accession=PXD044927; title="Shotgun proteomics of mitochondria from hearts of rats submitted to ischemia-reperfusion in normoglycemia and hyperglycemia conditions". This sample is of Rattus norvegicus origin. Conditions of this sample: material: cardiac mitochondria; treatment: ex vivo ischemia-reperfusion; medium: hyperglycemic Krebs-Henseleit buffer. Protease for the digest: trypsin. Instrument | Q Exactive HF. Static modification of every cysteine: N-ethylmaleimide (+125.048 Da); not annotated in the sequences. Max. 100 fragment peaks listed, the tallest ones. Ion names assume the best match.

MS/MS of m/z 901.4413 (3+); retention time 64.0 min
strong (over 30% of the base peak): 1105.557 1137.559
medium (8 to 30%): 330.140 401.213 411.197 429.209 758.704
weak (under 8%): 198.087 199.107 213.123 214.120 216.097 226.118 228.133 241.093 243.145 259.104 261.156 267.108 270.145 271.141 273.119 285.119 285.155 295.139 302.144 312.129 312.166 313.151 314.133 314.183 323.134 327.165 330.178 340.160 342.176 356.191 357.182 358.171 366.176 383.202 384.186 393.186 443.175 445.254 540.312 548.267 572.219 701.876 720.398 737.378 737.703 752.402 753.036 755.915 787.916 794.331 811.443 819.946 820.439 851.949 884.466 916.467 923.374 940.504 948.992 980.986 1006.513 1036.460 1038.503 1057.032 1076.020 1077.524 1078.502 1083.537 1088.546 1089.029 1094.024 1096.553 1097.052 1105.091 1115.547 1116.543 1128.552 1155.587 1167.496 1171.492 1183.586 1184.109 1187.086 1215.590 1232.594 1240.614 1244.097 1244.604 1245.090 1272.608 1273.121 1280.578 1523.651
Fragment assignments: 445.254 [y4], 701.876 [y12²⁺], 752.402 [y13²⁺], 787.916 [y14²⁺], 851.949 [y15²⁺], 916.467 [y16²⁺], 980.986 [y17²⁺], 1038.503 [y18²⁺], 1089.029 [y19²⁺], 1137.559 [y20²⁺], 1187.086 [y21²⁺], 1215.590 [y22²⁺], 1244.097 [y23²⁺], 1272.608 [y24²⁺], 216.097 [b3], 273.119 [b4], 330.140 [b5], 429.209 [b6], 357.182 [y3-NH3], 401.213 [y7-NH3²⁺], 720.398 [y13-CH4SO²⁺], 755.915 [y14-CH4SO²⁺], 819.946 [y15-CH4SO²⁺], 884.466 [y16-CH4SO²⁺], 948.992 [y17-CH4SO²⁺], 1057.032 [y19-CH4SO²⁺], 1105.557 [y20-CH4SO²⁺], 1128.552 [y20-H2O²⁺], 1240.614 [y24-CH4SO²⁺], 198.087 [b3-H2O], 312.129 [b5-H2O], 411.197 [b6-H2O], 302.144 [a5], 199.107 [int. PT], 214.120 [int. GGV], 259.104 [int. SGGG], 271.141 [int. AAQ], 314.133 [int. PTD], 358.171 [int. QATG], 443.175 [int. PTDE], 572.219 [int. PTDEE], 1244.604 [y23²⁺ iso1]
Match: ASGGGVPTDEEQATGLEREIM[Oxidation]IAAQR
Est. probability: 0.99
Not ruled out: -
Elemental formula: C110H184N34O43S | Theoretical neutral mass: 2701.2977 Da | Precursor error: +1.6 ppm | Matched intensity: 70% | Backbone bonds with an ion: 14 of 25 | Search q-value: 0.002 | Protein match: Cytochrome c oxidase subunit 5B, mitochondrial (Cox5b, P12075) | Residues: 32-57 | Termini: one end was not made by the enzyme | Order not shown by the fragments: A1-S2, G15-I22, A23-R26